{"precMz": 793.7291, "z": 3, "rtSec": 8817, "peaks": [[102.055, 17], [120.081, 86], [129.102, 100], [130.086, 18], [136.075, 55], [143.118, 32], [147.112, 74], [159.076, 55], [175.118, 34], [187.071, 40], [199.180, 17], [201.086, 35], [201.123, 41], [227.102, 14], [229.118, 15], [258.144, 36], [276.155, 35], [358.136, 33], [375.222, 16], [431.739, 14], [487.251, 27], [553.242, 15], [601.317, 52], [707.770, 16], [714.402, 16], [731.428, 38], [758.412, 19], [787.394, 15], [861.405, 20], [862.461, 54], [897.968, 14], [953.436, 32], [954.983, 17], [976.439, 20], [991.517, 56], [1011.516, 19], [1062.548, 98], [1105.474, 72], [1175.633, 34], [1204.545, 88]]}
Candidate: DAGNLDKFDEVIAEMKEVVEK, probability 99%
Modified residues: none; Calculated mass: 2378.1675 Da; Error: -0.9 ppm; Bonds covered: 15 of 20; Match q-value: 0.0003; Stretches of unproven order: D1-A2, G3-N4, D6-F8, K16-E17
Fragment matches: 147.112 [y1]; 276.155 [y2]; 375.222 [y3]; 731.428 [y6]; 862.461 [y7]; 431.739 [y7²⁺]; 991.517 [y8]; 1062.548 [y9]; 1175.633 [y10]; 954.983 [y16²⁺]; 1011.516 [y17²⁺]; 187.071 [b2]; 358.136 [b4]; 861.405 [b8]; 976.439 [b9]; 1105.474 [b10]; 553.242 [b10²⁺]; 1204.545 [b11]; 953.436 [b17²⁺]; 129.102 [y1-H2O]; 130.086 [y1-NH3]; 258.144 [y2-H2O]; 714.402 [y6-NH3]; 487.251 [y8-H2O²⁺]; 159.076 [a2]; 201.086 [internal AE]; 201.123 [internal LD-CO]; 229.118 [internal LD]; 102.055 [immonium E]; 120.081 [immonium F]

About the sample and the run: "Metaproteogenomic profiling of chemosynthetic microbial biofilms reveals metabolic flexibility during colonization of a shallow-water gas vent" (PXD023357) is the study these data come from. Recorded for this sample: organism: microbial mat metagenome (Epsilon- and Gammaproteobacteria); material: filamentous microbial biofilm; setting: shallow-water marine gas vent, about 3 m depth; extract: total protein, Laemmli buffer and urea, in-gel trypsin digest; method: label-free nanoLC-MS/MS, C18, Q Exactive HF, data-dependent acquisition. Peptides were produced with trypsin as the protease.